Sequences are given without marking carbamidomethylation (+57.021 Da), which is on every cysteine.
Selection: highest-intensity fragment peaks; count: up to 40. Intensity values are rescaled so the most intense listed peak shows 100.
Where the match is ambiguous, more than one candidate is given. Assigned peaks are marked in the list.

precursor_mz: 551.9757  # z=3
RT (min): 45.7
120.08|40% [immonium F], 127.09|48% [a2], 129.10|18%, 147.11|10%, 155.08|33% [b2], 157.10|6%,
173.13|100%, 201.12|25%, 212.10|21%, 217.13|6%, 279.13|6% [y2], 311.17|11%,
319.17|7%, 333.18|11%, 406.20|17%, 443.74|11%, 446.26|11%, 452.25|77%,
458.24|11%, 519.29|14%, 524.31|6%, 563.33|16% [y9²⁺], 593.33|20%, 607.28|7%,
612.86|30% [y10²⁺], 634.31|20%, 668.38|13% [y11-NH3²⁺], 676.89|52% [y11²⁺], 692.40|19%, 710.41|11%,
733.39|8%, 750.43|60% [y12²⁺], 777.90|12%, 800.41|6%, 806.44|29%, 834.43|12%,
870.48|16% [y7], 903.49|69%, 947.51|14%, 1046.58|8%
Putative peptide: GPFQVVRPPLRQPY
Confidence: 90%
Modified residues: none
Chemical formula: C78H120N22O18
Error: -5.9 ppm
Cleavages seen: 6 of 13
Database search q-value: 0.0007
Neutral mass: 1652.905 Da
Termini: one end was not made by the enzyme
Order taken from the database: G1-P2, V6-R7, P8-Q12, P13-Y14

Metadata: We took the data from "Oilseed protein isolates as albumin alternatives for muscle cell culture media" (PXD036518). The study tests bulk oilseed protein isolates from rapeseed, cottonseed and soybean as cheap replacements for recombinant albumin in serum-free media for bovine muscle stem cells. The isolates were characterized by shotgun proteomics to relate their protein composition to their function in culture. Sample details: organism: Brassica napus; material: rapeseed protein isolate; extract: alkaline extraction, acid precipitation, soluble at pH 7.2, ultrafiltration 3 kDa. Peptides were produced with trypsin as the protease. Instrument: Orbitrap Exploris 480, HCD.